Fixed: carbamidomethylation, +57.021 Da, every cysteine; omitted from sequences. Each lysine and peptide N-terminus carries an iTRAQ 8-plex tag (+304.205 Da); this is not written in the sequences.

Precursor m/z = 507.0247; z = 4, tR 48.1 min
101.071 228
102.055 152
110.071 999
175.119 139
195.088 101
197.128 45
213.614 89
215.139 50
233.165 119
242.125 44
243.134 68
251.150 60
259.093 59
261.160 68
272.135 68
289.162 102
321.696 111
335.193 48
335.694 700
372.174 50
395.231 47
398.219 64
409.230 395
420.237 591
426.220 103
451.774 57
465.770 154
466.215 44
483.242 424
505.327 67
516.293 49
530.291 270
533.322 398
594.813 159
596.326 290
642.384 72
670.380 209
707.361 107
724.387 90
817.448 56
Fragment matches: 110.071: imm H; 335.694: b3++; 420.237: b1; 483.242: y4; 533.322: b2; 409.230: b4++; 596.326: y5; 530.291: b6++; 101.071: imm Q; 670.380: b3; 594.813: b7++; 465.770: b5++; 102.055: imm E; 175.119: y1; 233.165: FL-CO internal; 707.361: y6-NH3; 426.220: y3; 289.162: y2; 195.088: GH internal; 724.387: y6; 213.614: y3++; 642.384: a3; 272.135: y2-NH3; 243.134: LE internal; 261.160: FL internal; 505.327: a2; 398.219: LHF internal; 251.150: LH internal; 259.093: EE internal; 817.448: b4; 372.174: LEE internal; 215.139: LE-CO internal; 466.215: y4-NH3; 242.125: y4++
Peptide: DLHFLEELQLGHNR
Conf.: 99%
Mods: only the fixed ones | Bond coverage: 13 of 13 | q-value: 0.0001 | Residues the ladder does not order: none

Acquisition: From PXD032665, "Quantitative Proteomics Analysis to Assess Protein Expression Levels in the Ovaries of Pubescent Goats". Origin (species): Capra hircus. Experimental condition: strain: Anhui white goat; material: ovary; itraq mix: prepubertal and pubertal ovaries. Proteins were digested with trypsin. Mass spectrometer used: Q Exactive HF.